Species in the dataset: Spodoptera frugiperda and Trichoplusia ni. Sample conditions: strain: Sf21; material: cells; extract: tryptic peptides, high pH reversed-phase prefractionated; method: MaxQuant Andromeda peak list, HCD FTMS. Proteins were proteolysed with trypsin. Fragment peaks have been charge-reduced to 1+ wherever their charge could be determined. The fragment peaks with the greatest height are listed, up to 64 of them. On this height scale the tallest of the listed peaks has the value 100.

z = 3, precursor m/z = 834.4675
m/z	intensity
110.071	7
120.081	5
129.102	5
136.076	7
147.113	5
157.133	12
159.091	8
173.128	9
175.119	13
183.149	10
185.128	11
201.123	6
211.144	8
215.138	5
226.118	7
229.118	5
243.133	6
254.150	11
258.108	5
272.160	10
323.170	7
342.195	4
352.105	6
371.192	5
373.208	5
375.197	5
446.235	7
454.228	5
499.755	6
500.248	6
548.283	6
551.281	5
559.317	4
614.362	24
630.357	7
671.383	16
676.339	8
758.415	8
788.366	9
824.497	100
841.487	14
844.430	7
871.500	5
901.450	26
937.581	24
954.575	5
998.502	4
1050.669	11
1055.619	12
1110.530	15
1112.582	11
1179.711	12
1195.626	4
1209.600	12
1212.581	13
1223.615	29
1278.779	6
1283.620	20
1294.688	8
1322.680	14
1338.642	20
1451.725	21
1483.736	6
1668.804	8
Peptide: LPAEHAGPAGPPQVEILPLPTLQR [99%]
PTMs: none
Error: +0.2 ppm
Explained intensity: 56%
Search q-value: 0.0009
Residues the ladder does not order: L1-P2, A3-H5, A6-G7, P8-A9, P12-Q13, P18-L19, P20-Q23
Peaks accounted for:
110.071	7	imm. H
120.081	5	unknown
129.102	5	unknown
136.076	7	unknown
147.113	5	unknown
157.133	12	unknown
159.091	8	unknown
173.128	9	unknown
175.119	13	y1
183.149	10	a2
185.128	11	unknown
201.123	6	int VE-CO
211.144	8	b2
215.138	5	int TL
226.118	7	int PQ
229.118	5	int VE
243.133	6	int EI
254.150	11	unknown
258.108	5	unknown
272.160	10	unknown
323.170	7	int PPQ
342.195	4	unknown
352.105	6	unknown
371.192	5	unknown
373.208	5	unknown
375.197	5	unknown
446.235	7	unknown
454.228	5	int PQVE
499.755	6	b11++
500.248	6	unknown
548.283	6	b5
551.281	5	int PPQVE
559.317	4	unknown
614.362	24	y5
630.357	7	unknown
671.383	16	unknown
676.339	8	b7
758.415	8	unknown
788.366	9	unknown
824.497	100	y7
841.487	14	unknown
844.430	7	b9
871.500	5	unknown
901.450	26	b10
937.581	24	y8
954.575	5	unknown
998.502	4	b11
1050.669	11	y9
1055.619	12	unknown
1110.530	15	unknown
1112.582	11	unknown
1179.711	12	y10
1195.626	4	a13
1209.600	12	unknown
1212.581	13	unknown
1223.615	29	b13
1278.779	6	y11
1283.620	20	unknown
1294.688	8	a14
1322.680	14	b14
1338.642	20	unknown
1451.725	21	b15
1483.736	6	unknown
1668.804	8	unknown